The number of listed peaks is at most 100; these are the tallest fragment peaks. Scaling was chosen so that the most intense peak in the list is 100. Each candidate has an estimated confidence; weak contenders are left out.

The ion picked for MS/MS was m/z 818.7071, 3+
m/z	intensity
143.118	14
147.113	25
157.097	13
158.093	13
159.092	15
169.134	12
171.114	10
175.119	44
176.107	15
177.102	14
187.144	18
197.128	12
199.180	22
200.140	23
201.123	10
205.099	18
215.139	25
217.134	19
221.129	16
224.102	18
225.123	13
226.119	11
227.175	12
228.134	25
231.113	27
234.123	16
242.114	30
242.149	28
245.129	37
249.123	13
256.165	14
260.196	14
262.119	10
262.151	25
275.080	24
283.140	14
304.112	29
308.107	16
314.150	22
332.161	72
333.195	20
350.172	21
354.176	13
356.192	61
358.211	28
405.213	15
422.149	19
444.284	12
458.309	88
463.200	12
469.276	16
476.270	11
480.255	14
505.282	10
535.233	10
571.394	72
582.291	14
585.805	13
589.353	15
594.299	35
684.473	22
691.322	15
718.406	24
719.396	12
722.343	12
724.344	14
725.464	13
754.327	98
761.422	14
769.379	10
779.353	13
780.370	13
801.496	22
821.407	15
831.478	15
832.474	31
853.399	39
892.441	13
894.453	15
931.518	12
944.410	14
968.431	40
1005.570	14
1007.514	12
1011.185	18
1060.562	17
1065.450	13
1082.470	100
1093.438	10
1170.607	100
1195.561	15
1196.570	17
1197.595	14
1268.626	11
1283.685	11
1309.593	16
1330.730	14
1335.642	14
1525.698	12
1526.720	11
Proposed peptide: FTTMPFLFC(cam)NINDVC(cam)NFASR
Estimated confidence: 99%
Mods: carbamidomethylation on C9 and carbamidomethylation on C15
Precursor mass error: +1.2 ppm
Taxon: Bos taurus
Peak annotations:
y1-NH3	158.093
y1	175.119
a2	221.129
b2-H2O	231.113
y2-NH3	245.129
b2	249.123
y2	262.151
b3-H2O	332.161
b3	350.172
internal PFL	358.211
internal FC(cam)N	422.149
b4-H2O	463.200
y4	480.255
internal PFLF	505.282
internal LFC(cam)N	535.233
y5	594.299
y6	754.327
internal PFLFC(cam)N	779.353
y7	853.399
y8	968.431
y9-NH3	1065.450
y9	1082.470
y10	1195.561
y10 iso1	1196.570
y11	1309.593

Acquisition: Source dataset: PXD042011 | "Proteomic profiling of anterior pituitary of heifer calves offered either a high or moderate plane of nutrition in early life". Sample from Bos taurus. Sample conditions: material: anterior pituitary; time: 21 weeks of age. The proteins were cleaved with trypsin. Instrument: Q Exactive HF; fragmentation: HCD.